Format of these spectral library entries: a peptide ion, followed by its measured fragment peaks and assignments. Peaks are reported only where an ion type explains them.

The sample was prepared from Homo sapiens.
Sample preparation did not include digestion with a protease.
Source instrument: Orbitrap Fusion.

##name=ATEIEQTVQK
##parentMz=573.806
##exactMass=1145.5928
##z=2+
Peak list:
(101.0708, 52) = immonium Q
(102.0550, 242) = immonium E
(129.1025, 88) = y1-H2O
(130.0866, 60) = y1-NH3
(145.0973, 299) = a2
(147.1128, 127) = y1
(155.0817, 419) = b2-H2O
(173.0925, 237) = b2
(203.1030, 96) = int TE-CO
(213.0873, 84) = int TE-H2O
(215.1391, 175) = int EI-CO
(225.1246, 49) = int EI-H2O
(228.1353, 52) = int VQ
(231.0982, 142) = int TE
(240.0981, 68) = int EQ-H2O
(243.1348, 69) = int EI
(257.1614, 161) = y2-H2O
(258.1094, 76) = int EQ
(258.1450, 248) = y2-NH3
(275.1718, 245) = y2
(284.1245, 485) = b3-H2O
(302.1353, 154) = b3
(311.1721, 51) = int QTV-H2O
(329.1821, 60) = int QTV
(341.1458, 175) = int EQT-H2O
(359.1556, 52) = int EQT
(371.1924, 61) = int IEQ
(374.2400, 207) = y3
(472.2423, 43) = int IEQT
(475.2880, 301) = y4
(585.3376, 99) = y5-H2O
(586.3220, 208) = y5-NH3
(603.3472, 267) = y5
(714.3786, 202) = y6-H2O
(715.3679, 55) = y6-NH3
(732.3898, 999) = y6
(827.4648, 39) = y7-H2O
(828.4507, 57) = y7-NH3
(845.4752, 807) = y7
(956.5049, 173) = y8-H2O
(974.5162, 450) = y8
END
Confidence: secure

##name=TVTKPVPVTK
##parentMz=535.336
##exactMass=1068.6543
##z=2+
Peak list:
(129.1022, 554) = y1-H2O
(130.0863, 71) = y1-NH3
(147.1131, 116) = y1
(169.1340, 58) = int PV-CO
(173.1289, 656) = a2
(197.1288, 112) = int PV
(201.1238, 221) = b2
(230.1503, 346) = y2-H2O
(248.1609, 262) = y2
(280.1665, 31) = int PVT-H2O
(294.1812, 29) = int PVP
(298.1769, 104) = int PVT
(302.1721, 47) = b3
(325.2240, 29) = int KPV
(347.2292, 26) = y3
(353.2189, 46) = b7-H2O^2
(362.2242, 28) = b7^2
(384.7530, 33) = y7^2
(393.2507, 68) = int PVPV
(426.2725, 130) = y4-H2O
(444.2827, 884) = y4
(494.2980, 49) = int PVPVT
(526.3290, 29) = p-H2O^2
(543.3568, 41) = y5
(608.3779, 43) = b6-H2O
(622.3936, 107) = y6-H2O
(626.3887, 140) = b6
(640.4046, 999) = y6
(723.4407, 43) = b7
(768.4970, 163) = y7
(822.5109, 63) = b8
(869.5477, 597) = y8
(1069.6611, 217) = p
END
Confidence: secure